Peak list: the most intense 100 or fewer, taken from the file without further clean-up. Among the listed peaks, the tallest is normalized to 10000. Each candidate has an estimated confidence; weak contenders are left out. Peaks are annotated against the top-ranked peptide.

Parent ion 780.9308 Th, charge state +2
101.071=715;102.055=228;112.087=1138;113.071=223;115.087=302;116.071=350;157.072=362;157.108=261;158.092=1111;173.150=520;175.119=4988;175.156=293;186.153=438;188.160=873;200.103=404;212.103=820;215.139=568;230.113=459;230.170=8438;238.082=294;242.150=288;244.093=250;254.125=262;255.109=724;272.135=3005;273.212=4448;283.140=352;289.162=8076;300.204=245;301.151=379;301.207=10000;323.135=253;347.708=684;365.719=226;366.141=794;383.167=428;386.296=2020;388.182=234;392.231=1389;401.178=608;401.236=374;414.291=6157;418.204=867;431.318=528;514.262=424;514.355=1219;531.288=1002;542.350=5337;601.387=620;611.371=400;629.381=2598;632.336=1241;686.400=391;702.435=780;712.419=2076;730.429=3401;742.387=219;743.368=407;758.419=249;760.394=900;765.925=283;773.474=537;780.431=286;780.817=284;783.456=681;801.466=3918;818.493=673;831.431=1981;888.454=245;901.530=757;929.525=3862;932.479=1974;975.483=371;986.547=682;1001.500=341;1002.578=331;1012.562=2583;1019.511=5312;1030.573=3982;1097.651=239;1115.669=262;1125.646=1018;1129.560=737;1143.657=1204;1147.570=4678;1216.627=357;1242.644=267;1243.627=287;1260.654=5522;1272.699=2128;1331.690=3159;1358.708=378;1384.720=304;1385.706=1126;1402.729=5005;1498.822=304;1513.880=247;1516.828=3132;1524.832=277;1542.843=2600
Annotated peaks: 101.07: Imm-Q; 102.06: Imm-E; 112.09: Imm-R-17; 157.11: y1-18; 158.09: y1-17; 175.12: y1; 200.10: AQ internal; 212.10: QT-18 internal; 215.14: TL internal; 230.11: QT internal; 230.17: intact tag; 242.15: LQ internal; 244.09: EN internal; 272.14: y2-17; 273.21: a1; 283.14: TAQ-18 internal; 289.16: y2; 301.15: TAQ internal; 301.21: b1; 386.30: a2; 388.18: QSTA internal; 401.18: y3-17; 414.29: b2; 418.20: y3; 514.26: y4-17; 514.36: a3; 531.29: y4; 542.35: b3; 601.39: a4; 611.37: b4-18; 629.38: b4; 632.34: y5; 702.44: a5; 712.42: b5-18; 730.43: b5; 742.39: y6-18; 743.37: y6-17; 760.39: y6; 773.47: a6; 783.46: b6-18; 801.47: b6; 831.43: y7; 901.53: a7; 929.53: b7; 932.48: y8; 1001.50: y9-18; 1002.58: a8; 1012.56: b8-18; 1019.51: y9; 1030.57: b8; 1115.67: a9; 1125.65: b9-18; 1129.56: y10-18; 1143.66: b9; 1147.57: y10; 1242.64: y11-18; 1243.63: y11-17; 1260.65: y11; 1272.70: b10
Putative peptide: [+229.1629]-ALQSTAQTLENR
Conf.: 0.99
PTMs: a TMT 6/10/11-plex tag on the N-terminus
Chemical formula: C62[13C]4H114N19[15N]O23
Calculated monoisotopic mass: 1559.8470 Da
Explained intensity: 80%
Bonds covered: 11 of 11
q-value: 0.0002
Precursor neutral mass: 1559.847 Da
Residues whose order the peaks leave open: none

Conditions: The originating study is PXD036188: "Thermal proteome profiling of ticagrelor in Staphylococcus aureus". Material from Staphylococcus aureus was analysed. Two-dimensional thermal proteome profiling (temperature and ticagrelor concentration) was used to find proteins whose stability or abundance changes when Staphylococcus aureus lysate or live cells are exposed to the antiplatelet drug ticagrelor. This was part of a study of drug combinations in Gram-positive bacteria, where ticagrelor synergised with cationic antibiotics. Peptides were generated by digestion with trypsin. The instrument used was Q Exactive.